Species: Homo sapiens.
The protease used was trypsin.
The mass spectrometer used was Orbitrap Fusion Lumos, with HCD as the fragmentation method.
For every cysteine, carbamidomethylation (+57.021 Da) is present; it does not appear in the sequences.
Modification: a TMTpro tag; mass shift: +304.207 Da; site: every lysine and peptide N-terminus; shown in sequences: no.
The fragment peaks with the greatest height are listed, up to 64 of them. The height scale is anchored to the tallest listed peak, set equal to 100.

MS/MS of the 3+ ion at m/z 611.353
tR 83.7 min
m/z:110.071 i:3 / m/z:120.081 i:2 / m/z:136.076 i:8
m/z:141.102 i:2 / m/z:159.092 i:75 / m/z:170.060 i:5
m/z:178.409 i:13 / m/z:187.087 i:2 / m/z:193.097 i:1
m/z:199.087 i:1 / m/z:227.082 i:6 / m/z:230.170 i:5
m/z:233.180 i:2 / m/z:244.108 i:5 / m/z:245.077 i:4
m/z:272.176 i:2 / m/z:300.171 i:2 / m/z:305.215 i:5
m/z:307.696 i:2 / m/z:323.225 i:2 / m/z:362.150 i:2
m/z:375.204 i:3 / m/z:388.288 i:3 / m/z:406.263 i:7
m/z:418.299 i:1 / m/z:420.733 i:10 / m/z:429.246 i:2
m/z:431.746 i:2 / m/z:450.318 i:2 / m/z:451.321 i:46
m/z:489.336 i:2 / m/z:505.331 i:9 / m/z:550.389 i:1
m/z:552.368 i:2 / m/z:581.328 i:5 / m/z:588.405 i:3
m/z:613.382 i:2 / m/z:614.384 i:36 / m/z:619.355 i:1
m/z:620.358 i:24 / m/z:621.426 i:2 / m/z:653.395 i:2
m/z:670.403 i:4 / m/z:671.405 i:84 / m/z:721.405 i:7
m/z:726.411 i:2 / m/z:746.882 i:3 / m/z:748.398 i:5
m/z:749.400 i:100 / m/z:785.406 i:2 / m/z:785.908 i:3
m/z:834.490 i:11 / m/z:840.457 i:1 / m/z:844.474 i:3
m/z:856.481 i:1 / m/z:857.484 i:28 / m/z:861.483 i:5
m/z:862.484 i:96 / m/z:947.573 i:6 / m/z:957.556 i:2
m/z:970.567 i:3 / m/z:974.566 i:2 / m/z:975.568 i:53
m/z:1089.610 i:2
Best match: TVDELLWGYK
Confidence in the match: very strong, 99%
Modified residues: only the fixed ones; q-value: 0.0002; Peptide ends: one end was not made by the enzyme; Order taken from the database: none
Peak identities:
m/z:110.071 i:3 ann:unknown / m/z:120.081 i:2 ann:unknown / m/z:136.076 i:8 ann:imm. Y
m/z:141.102 i:2 ann:unknown / m/z:159.092 i:75 ann:imm. W / m/z:170.060 i:5 ann:unknown
m/z:178.409 i:13 ann:unknown / m/z:187.087 i:2 ann:unknown / m/z:193.097 i:1 ann:unknown
m/z:199.087 i:1 ann:unknown / m/z:227.082 i:6 ann:unknown / m/z:230.170 i:5 ann:unknown
m/z:233.180 i:2 ann:unknown / m/z:244.108 i:5 ann:int(WG) / m/z:245.077 i:4 ann:int(DE)
m/z:272.176 i:2 ann:int(LW-CO) / m/z:300.171 i:2 ann:int(LW) / m/z:305.215 i:5 ann:intact tag
m/z:307.696 i:2 ann:y2++ / m/z:323.225 i:2 ann:unknown / m/z:362.150 i:2 ann:unknown
m/z:375.204 i:3 ann:unknown / m/z:388.288 i:3 ann:unknown / m/z:406.263 i:7 ann:b1
m/z:418.299 i:1 ann:unknown / m/z:420.733 i:10 ann:y4-NH3++ / m/z:429.246 i:2 ann:y4++
m/z:431.746 i:2 ann:unknown / m/z:450.318 i:2 ann:unknown / m/z:451.321 i:46 ann:y1
m/z:489.336 i:2 ann:unknown / m/z:505.331 i:9 ann:b2 / m/z:550.389 i:1 ann:unknown
m/z:552.368 i:2 ann:unknown / m/z:581.328 i:5 ann:unknown / m/z:588.405 i:3 ann:unknown
m/z:613.382 i:2 ann:unknown / m/z:614.384 i:36 ann:y2 / m/z:619.355 i:1 ann:unknown
m/z:620.358 i:24 ann:b3 / m/z:621.426 i:2 ann:unknown / m/z:653.395 i:2 ann:y3-H2O
m/z:670.403 i:4 ann:unknown / m/z:671.405 i:84 ann:y3 / m/z:721.405 i:7 ann:a4
m/z:726.411 i:2 ann:unknown / m/z:746.882 i:3 ann:unknown / m/z:748.398 i:5 ann:unknown
m/z:749.400 i:100 ann:b4 / m/z:785.406 i:2 ann:unknown / m/z:785.908 i:3 ann:unknown
m/z:834.490 i:11 ann:a5 / m/z:840.457 i:1 ann:y4-NH3 / m/z:844.474 i:3 ann:b5-H2O
m/z:856.481 i:1 ann:unknown / m/z:857.484 i:28 ann:y4 / m/z:861.483 i:5 ann:unknown
m/z:862.484 i:96 ann:b5 / m/z:947.573 i:6 ann:a6 / m/z:957.556 i:2 ann:b6-H2O
m/z:970.567 i:3 ann:y5 / m/z:974.566 i:2 ann:unknown / m/z:975.568 i:53 ann:b6
m/z:1089.610 i:2 ann:unknown